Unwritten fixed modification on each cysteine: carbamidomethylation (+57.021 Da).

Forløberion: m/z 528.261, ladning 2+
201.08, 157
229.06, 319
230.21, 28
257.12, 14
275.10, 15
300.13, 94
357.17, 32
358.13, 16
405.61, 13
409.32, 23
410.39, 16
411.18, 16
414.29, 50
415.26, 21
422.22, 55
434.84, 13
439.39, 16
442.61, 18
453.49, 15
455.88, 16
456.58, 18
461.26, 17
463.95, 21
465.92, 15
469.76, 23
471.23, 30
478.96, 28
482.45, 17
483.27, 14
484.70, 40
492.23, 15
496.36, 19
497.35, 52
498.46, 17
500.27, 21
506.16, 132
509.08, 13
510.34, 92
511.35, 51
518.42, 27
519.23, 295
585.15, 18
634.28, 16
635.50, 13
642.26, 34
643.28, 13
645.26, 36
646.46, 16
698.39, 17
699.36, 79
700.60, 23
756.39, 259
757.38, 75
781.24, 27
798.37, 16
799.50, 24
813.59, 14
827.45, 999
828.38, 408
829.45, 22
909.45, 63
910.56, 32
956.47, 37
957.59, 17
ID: VEAGGGYFQK 99%
Modified residues: none
Theoretical neutral mass: 1054.5084 Da
Bonds covered: 9 of 9
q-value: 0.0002
Neutral mass: 1054.507 Da
Order not shown by the fragments: none
Fragment assignments: 201.08: a2, 229.06: b2, 300.13: b3, 357.17: b4, 422.22: y3, 471.23: b6, 478.96: y9 2+, 519.23: parent-H2O 2+, 642.26: y5, 643.28: y5 isotope, 699.36: y6, 756.39: y7, 757.38: y7 isotope, 781.24: b8, 827.45: y8, 828.38: y8 isotope, 909.45: b9, 910.56: b9 isotope, 956.47: y9, 957.59: y9 isotope

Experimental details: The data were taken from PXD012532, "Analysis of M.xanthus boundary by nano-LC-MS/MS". Organism: Myxococcus xanthus DK 1622. The proteins had been digested by trypsin. Fragmentation was carried out by CID, with LTQ Orbitrap Velos as the instrument. Low-resolution MS/MS; allow 0.5 m/z on fragment masses.